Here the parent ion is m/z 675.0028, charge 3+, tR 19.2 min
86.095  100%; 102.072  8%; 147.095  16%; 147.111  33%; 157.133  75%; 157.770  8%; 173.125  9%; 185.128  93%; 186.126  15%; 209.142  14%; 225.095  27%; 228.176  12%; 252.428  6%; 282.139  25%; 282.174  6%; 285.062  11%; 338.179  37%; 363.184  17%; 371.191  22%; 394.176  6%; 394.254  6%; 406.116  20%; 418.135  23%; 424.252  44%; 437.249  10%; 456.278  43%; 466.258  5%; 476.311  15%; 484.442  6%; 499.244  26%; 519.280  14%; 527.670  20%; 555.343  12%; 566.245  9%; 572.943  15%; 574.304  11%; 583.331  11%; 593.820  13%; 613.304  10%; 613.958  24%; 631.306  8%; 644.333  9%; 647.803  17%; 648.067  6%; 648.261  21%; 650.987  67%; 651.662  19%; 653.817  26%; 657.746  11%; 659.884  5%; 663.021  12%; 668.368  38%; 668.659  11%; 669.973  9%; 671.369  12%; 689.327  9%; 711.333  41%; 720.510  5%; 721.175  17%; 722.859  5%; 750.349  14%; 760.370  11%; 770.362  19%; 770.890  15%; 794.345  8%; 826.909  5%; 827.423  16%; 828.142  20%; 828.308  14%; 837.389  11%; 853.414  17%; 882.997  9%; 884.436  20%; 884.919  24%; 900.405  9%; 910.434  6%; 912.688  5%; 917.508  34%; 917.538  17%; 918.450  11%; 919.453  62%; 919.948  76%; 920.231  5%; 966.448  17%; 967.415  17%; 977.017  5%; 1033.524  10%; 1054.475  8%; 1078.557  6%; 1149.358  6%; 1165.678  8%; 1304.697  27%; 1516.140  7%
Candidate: ALADLVHSHIQ[Deamidated]SNELC[Carbamidomethyl]SK
ID confidence: 60%
Observed mass: 2021.987 Da
Ion assignments: Imm-L/I (86.095), y1 (147.111), a2 (157.133), b2 (185.128), b4 (371.191), y3 (394.176), int(LVHS) (437.249), b5-H2O (466.258), b11²⁺ (593.820), y6 (750.349), y13²⁺ (770.362), y14²⁺ (826.909), y7 (837.389), y15²⁺ (884.436), y16²⁺ (919.948)

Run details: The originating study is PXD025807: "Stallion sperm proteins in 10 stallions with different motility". The sample under study is from Equus caballus. Conditions of this sample: material: spermatozoa; method: reversed-phase UHPLC, positive ESI, Q-TOF, auto MS/MS, label-free. Proteins were digested with trypsin. Fragmentation = CID.